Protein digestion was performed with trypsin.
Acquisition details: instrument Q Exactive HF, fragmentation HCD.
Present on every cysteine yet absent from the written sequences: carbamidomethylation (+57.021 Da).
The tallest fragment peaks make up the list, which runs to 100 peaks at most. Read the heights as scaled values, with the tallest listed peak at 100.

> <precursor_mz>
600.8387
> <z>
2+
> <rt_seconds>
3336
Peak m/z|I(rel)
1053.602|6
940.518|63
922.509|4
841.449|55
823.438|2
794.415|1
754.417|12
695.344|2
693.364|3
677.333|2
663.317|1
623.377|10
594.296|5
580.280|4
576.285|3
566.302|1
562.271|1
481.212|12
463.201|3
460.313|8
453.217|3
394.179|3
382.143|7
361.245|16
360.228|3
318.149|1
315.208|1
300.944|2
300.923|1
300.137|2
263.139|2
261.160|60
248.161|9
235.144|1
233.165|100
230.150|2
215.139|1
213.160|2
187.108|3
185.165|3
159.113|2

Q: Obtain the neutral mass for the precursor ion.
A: It comes to 1199.663 Da, via (m/z − 1.00728) × 2.

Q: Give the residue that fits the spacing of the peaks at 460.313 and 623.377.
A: The difference is 163.064, which corresponds to tyrosine (Y), residue mass 163.063.

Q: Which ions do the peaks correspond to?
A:
248.161  y2 +TK
361.245  y3 +L
460.313  y4 +V
623.377  y5 +Y
754.417  y6 +M
841.449  y7 +S
940.518  y8 +V
1053.602  y9 +L
261.160  b2 +FL
360.228  b3 +V
230.150  y2-H2O
823.438  y7-H2O
922.509  y8-H2O
233.165  a2
159.113  internal-VS-CO
185.165  internal-LV-CO
187.108  internal-VS
213.160  internal-LV
215.139  internal-LT
235.144  internal-YV-CO
263.139  internal-YV
300.137  internal-VSM-H2O
318.149  internal-VSM
382.143  internal-SMY
394.179  internal-MYV
481.212  internal-VSMY

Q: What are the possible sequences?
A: FLVSMYVLTK
Match probability: 99%

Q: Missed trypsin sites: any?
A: Missed cleavages: none.

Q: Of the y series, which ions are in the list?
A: y2, y3, y4, y5, y6, y7, y8 and y9.